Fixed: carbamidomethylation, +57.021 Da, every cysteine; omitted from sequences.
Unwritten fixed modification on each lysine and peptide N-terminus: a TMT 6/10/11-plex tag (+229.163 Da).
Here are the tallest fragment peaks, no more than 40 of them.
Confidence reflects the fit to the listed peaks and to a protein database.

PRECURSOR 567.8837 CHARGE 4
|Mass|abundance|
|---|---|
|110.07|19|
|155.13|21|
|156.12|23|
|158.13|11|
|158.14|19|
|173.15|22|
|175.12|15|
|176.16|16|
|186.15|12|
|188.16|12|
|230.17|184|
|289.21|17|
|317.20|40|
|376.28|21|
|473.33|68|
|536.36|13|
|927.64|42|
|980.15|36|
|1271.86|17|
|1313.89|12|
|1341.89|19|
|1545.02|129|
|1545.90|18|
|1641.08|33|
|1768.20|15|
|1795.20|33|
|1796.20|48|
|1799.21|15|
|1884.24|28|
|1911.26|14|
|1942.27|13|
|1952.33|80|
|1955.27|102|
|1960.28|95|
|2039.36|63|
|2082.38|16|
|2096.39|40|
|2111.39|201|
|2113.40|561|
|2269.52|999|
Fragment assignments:
y1	376.28
y2	473.33
y4	927.64
y10	1952.33
b1	317.20
b7	1341.89
b9	1796.20
a1	289.21
a7	1313.89
a9	1768.20
intact tag	230.17
Best candidate: SPAKAKAPKPK (confidence 90%)
Elemental formula: C91[13C]20H191N20[15N]5O23
Calculated mass: 2267.5067 Da
Intensity explained: 17%
Protein match: Histone H1.3 (H1-3, P16402)
Residues: 189-199

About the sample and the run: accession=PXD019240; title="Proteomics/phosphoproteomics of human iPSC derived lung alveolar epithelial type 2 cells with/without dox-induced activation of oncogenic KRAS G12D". In terms of species, the sample is from Homo sapiens. Sample details: strain: iPSC line with NKX2-1 GFP and SFTPC tdTomato reporters; material: iPSC-derived alveolar epithelial type 2 cells; genotype: doxycycline-inducible KRAS G12D in AAVS1; extract: whole proteome; tmt mix: doxycycline vs vehicle. Proteins were subjected to digestion with trypsin. Source instrument: Q Exactive HF-X. Where isotope peaks gave a fragment's charge, it was converted to its singly charged m/z.